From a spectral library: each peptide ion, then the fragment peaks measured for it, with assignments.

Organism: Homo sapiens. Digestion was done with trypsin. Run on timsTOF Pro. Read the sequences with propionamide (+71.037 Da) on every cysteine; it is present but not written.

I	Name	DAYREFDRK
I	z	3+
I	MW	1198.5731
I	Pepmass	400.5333
#Product m/z	Relative	Annotation
507.769	999
1084.552	978	y8
507.263	703	y7++
443.217	514
711.310	462
956.462	428
548.254	365
886.424	316
303.212	313	y2
850.458	299	y6
694.352	286	y5
418.243	255	y3
947.471	247
531.219	228
825.391	199
569.289	189
303.145	165
676.343	152	y5-H2O
626.323	139
421.220	133
477.253	133
303.153	131
361.679	127
868.409	127
783.346	125
366.177	123
547.257	122
443.236	121
466.242	120
498.758	120	y7-NH3++
607.281	115
443.732	114
565.313	113	y4
582.781	112
356.200	109
547.300	107	y4-H2O
373.831	104
810.578	104
971.490	104
430.724	102
Assignment confidence: 99%

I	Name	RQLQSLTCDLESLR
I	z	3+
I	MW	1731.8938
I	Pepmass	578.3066
#Product m/z	Relative	Annotation
613.343	999	b5
1007.479	951	y8
732.385	913	y6
906.434	823	y7
617.362	743	y5
726.428	670	b6
504.280	650	y4
526.312	442	b4
827.471	424	b7
698.429	402	a6
375.236	362	y3
585.347	333	a5
595.337	280	b5-H2O
809.459	278	b7-H2O
799.473	232
596.333	218
908.435	203
398.255	200	b3
1714.892	179
478.263	150
429.245	148
876.403	128
391.127	122	internal-TCD
989.469	112	y8-H2O
971.431	100
498.312	97	a4
888.427	96	y7-H2O
646.284	96
787.396	96
745.363	88
753.375	86
946.427	85
1039.473	85
1207.600	79	y10
481.299	79
288.206	78	y2
527.306	78
486.266	77	y4-H2O
298.671	75
276.100	74	internal-TC
Assignment confidence: 99%